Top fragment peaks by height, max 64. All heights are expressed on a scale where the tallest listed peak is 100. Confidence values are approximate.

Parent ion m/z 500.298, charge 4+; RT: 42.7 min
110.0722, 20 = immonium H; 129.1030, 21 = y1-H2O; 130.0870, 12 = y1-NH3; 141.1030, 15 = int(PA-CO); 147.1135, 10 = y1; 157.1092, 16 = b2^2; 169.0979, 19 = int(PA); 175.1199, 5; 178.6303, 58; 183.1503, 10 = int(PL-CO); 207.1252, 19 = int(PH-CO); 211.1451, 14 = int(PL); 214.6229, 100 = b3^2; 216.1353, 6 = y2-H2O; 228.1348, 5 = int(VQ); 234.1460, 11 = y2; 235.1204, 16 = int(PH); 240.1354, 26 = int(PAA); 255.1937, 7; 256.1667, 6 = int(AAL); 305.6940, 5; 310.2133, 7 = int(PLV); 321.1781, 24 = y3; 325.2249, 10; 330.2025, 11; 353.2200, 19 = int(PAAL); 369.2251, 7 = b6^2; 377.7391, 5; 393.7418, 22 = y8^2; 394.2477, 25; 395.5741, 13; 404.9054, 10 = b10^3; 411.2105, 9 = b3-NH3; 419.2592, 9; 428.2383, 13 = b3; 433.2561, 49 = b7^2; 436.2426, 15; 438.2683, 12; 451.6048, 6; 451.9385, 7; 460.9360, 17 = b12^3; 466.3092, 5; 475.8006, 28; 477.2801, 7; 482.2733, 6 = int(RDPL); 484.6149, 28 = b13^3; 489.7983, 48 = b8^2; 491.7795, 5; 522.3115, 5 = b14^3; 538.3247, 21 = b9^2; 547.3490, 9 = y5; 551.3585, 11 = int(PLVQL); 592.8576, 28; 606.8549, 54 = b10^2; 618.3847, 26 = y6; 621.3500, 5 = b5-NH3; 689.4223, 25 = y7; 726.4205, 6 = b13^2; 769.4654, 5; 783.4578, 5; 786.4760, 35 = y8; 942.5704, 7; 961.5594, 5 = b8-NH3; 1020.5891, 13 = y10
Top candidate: RRDPLVQLPHPAALISSK [0.99]
Chemical formula: C89H152N28O24
Theoretical neutral mass: 1997.1534 Da
Bonds covered: 14 of 17
Measured neutral mass: 1997.163 Da

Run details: The analysed material came from Homo sapiens. Spectra were acquired by HCD fragmentation.